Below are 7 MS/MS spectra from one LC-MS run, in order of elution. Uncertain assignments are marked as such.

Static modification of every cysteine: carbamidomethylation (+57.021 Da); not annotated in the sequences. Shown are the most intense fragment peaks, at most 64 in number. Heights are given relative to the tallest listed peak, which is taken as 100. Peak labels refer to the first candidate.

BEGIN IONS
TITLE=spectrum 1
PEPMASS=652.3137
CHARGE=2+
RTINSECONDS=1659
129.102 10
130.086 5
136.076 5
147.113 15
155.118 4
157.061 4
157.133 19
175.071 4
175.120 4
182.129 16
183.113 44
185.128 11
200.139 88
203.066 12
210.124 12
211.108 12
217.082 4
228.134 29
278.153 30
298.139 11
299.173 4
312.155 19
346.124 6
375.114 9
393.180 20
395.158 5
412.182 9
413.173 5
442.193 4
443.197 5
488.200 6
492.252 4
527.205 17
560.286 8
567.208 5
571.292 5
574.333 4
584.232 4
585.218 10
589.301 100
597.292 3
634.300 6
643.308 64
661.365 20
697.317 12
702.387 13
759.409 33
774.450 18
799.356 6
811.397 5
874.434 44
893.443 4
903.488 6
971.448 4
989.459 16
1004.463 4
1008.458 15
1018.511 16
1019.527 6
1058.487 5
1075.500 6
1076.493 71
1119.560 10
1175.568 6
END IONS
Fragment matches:
  147.113 y1+
  278.153 y2+
  393.180 y3+
  492.252 y4+
  589.301 y5+
  702.387 y6+
  759.409 y7+
  874.434 y8+
  989.459 y9+
  1076.493 y10+
  1175.568 y11+
  228.134 b2+
  129.102 y1-H2O+
  130.086 y1-NH3+
  571.292 y5-H2O+
  971.448 y9-H2O+
  1058.487 y10-H2O+
  210.124 b2-H2O+
  211.108 b2-NH3+
  298.139 b3-NH3+
  412.182 b4-H2O+
  527.205 b5-H2O+
  584.232 b6-H2O+
  585.218 b6-NH3+
  697.317 b7-H2O+
  893.443 b9-H2O+
  1008.458 b10-H2O+
  200.139 a2+
  643.308 precursor-H2O++
  175.071 int. SD-CO
  203.066 int. SD
  312.155 int. PVD
  375.114 int. SDN(deam)G
  443.197 int. PVDM
Leading candidate: QVSDN(deam)GLPVDMK
Match probability: 99%
Calculated mass: 1302.6126 Da; Mass error: +0.2 ppm; Cleavages seen: 11 of 11; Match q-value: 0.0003; Neutral mass: 1302.613 Da

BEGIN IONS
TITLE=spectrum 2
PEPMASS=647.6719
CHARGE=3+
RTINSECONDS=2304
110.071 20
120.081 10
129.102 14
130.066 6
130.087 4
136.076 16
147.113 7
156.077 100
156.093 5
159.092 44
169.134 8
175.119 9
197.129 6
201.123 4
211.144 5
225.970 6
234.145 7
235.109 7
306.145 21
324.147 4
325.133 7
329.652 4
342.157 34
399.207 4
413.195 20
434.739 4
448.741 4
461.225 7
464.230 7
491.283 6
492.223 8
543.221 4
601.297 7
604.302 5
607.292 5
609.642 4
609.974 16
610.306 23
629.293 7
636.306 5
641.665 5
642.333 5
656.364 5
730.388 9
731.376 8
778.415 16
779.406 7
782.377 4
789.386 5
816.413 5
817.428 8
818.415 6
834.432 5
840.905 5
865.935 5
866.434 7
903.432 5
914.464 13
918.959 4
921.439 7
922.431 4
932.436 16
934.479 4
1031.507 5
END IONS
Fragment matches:
  147.113 y1+
  234.145 y2+
  730.388 y6+
  817.428 y7+
  932.436 y8+
  1031.507 y9+
  865.935 y15++
  914.464 y16++
  609.974 y16+++
  211.144 b2+
  399.207 b7++
  129.102 y1-H2O+
  130.087 y1-NH3+
  641.665 precursor-H2O+++
  159.092 imm W
  610.306 y16+++ 13C
  866.434 y15++ 13C
Leading candidate: IPVEDKDLVN(deam)SPNWVSK
Match probability: 80%
Also possible: IPVEDKDLVNSPN(deam)WVSK (15%)
The fragments leave the site open.
Neutral mass: 1939.994 Da

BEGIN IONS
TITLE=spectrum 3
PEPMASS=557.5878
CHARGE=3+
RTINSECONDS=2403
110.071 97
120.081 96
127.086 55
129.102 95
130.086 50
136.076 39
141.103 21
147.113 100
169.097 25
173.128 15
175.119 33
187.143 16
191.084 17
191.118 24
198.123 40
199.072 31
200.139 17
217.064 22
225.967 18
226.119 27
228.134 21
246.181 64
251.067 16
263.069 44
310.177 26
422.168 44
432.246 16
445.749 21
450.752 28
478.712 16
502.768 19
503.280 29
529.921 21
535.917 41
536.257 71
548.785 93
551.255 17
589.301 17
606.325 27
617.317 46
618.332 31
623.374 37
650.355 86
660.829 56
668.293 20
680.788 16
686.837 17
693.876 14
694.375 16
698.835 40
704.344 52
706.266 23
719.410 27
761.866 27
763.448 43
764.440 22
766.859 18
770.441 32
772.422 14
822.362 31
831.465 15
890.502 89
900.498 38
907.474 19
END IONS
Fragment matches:
  147.113 y1+
  246.181 y2+
  432.246 y4+
  503.280 y5+
  650.355 y6+
  763.448 y7+
  900.498 y8+
  450.752 y8++
  617.317 y11++
  660.829 y12++
  704.344 y13++
  761.866 y14++
  263.069 b2+
  129.102 y1-H2O+
  130.086 y1-NH3+
  199.072 b2-CH4SO+
  706.266 b7-CH4SO+
  551.255 precursor-H2O+++
  110.071 imm H
  120.081 imm F
Leading candidate: M(ox)DSSGFEHIFAGEVK isolated at M+1
Match probability: 99%
Calculated mass: 1668.7454 Da; Cleavages seen: 11 of 14; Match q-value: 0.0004; From protein: Uridylate-specific endoribonuclease (endou, A0A2U9BGM7); Neutral mass: 1669.742 Da (M+1 peak)

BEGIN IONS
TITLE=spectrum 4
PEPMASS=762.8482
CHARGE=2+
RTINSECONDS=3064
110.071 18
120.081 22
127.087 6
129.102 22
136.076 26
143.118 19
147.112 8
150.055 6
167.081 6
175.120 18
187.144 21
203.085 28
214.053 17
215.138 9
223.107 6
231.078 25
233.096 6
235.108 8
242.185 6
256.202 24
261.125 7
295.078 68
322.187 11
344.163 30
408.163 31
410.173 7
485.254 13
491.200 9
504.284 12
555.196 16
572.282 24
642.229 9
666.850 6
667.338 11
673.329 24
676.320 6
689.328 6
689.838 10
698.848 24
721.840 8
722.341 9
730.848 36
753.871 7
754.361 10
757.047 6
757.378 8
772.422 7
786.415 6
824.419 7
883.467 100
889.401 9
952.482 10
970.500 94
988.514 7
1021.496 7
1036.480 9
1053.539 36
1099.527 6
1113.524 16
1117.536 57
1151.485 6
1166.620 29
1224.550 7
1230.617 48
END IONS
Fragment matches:
  175.120 y1+
  322.187 y2+
  485.254 y3+
  572.282 y4+
  673.329 y5+
  786.415 y6+
  883.467 y7+
  970.500 y8+
  1117.536 y9+
  1230.617 y10+
  295.078 b2+
  408.163 b3+
  555.196 b4+
  642.229 b5+
  952.482 y8-H2O+
  1053.539 y9-CH4SO+
  1099.527 y9-H2O+
  1166.620 y10-CH4SO+
  491.200 b4-CH4SO+
  730.848 precursor-CH4SO++
  187.144 int. LT-CO
  215.138 int. LT
  261.125 int. LM(ox)
  120.081 imm F
  136.076 imm Y
Leading candidate: MM(diox)LM(ox)SPLTSYFR
Match probability: 55%
Also possible: M(diox)MLM(ox)SPLTSYFR (35%)
The fragments leave the site open.
From protein: Microsomal glutathione S-transferase 1.1 (LOC118301297, A0A8D3BC97); Neutral mass: 1523.682 Da

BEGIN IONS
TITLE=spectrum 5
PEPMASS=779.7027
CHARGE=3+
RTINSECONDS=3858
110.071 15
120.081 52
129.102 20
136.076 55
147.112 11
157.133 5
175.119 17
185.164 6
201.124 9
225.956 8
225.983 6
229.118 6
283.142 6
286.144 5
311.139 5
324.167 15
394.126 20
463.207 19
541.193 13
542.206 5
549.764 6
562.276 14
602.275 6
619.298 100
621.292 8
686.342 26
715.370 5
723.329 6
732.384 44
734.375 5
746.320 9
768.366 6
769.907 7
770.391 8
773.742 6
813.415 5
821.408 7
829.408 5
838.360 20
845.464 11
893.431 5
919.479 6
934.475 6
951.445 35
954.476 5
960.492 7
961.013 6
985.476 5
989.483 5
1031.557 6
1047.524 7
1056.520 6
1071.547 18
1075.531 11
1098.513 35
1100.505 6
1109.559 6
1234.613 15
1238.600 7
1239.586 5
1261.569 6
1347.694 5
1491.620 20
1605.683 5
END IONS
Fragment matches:
  175.119 y1+
  463.207 y3+
  562.276 y4+
  619.298 y5+
  732.384 y6+
  845.464 y7+
  960.492 y8+
  1075.531 y9+
  1238.600 y10+
  723.329 b6+
  838.360 b7+
  951.445 b8+
  1098.513 b9+
  549.764 b9++
  1261.569 b10+
  1491.620 b12+
  746.320 b12++
  602.275 y5-NH3+
  201.124 int. EV-CO
  229.118 int. EV
  283.142 int. FY-CO
  311.139 int. FY
  394.126 int. YDD
  541.193 int. FYDD
  110.071 imm H
  120.081 imm F
  136.076 imm Y
Leading candidate: LEVHDEDIFYDDLLGVCQR isolated at M+1
Match probability: 99%
Calculated mass: 2335.0791 Da; Cleavages seen: 12 of 18; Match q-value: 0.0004; From protein: C2 domain protein (SMAX5B_005703, A0A2U9BQK8); Neutral mass: 2336.086 Da (M+1 peak)

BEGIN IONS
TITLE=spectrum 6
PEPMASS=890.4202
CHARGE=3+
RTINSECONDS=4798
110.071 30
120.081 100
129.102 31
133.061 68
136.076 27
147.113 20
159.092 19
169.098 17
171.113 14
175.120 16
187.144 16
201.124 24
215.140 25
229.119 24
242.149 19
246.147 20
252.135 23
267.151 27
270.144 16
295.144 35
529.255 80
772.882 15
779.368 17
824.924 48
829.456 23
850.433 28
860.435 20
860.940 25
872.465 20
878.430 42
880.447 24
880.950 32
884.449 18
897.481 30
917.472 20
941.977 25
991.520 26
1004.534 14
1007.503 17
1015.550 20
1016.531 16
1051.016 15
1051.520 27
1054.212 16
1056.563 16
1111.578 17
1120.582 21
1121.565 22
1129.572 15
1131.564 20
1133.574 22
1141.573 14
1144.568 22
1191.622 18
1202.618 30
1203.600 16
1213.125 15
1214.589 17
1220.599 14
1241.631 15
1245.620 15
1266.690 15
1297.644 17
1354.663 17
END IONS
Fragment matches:
  175.120 y1+
  529.255 y4+
  850.433 y7+
  1191.622 y10+
  824.924 y14++
  860.435 y15++
  941.977 y16++
  1007.503 y17++
  1051.016 y18++
  295.144 b2+
  267.151 a2+
  110.071 imm H
  120.081 imm F
  136.076 imm Y
  860.940 y15++ 13C
  1051.520 y18++ 13C
Leading candidate: FFLCSMYAPVCTVLEHAIPPCR isolated at M+1
Match probability: 90%
Calculated mass: 2667.2470 Da; Cleavages seen: 10 of 21; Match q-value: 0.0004; Neutral mass: 2668.239 Da (M+1 peak)

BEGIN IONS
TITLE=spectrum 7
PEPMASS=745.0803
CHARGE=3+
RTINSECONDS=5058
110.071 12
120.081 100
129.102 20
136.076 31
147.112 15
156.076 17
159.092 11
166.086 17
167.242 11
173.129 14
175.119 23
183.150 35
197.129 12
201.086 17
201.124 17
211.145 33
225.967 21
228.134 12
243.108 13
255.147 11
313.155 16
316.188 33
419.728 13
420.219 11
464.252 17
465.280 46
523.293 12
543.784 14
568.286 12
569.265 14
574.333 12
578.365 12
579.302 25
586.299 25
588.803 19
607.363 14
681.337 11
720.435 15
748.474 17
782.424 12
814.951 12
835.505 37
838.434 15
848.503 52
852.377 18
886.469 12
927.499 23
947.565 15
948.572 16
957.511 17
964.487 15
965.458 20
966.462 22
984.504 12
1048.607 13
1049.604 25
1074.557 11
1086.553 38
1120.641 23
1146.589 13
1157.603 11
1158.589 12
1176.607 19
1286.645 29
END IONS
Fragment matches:
  175.119 y1+
  607.363 y5+
  720.435 y6+
  848.503 y8+
  947.565 y9+
  1048.607 y10+
  243.108 b2+
  586.299 b5+
  782.424 b7+
  814.951 y16-NH3++
  568.286 b5-H2O+
  569.265 b5-NH3+
  228.134 int. VGA
  120.081 imm F
  136.076 imm Y
  948.572 y9+ 13C
  1049.604 y10+ 13C
Leading candidate: QNPFVPVGCLATVGALVYGLR isolated at M+2
Match probability: 90%
Calculated mass: 2230.1932 Da; Cleavages seen: 9 of 20; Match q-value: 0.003; Neutral mass: 2232.219 Da (M+2 peak)

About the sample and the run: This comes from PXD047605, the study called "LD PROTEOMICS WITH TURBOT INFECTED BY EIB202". Source organism: Scophthalmus maximus. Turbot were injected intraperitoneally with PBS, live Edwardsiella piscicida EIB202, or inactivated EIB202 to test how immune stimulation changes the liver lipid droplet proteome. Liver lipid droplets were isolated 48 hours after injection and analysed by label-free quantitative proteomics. Experimental condition: material: liver lipid droplets; time: 48 hours post-injection; treatment: PBS injection (control). The enzyme used for digestion was trypsin. Instrument and fragmentation method: Q Exactive HF, HCD.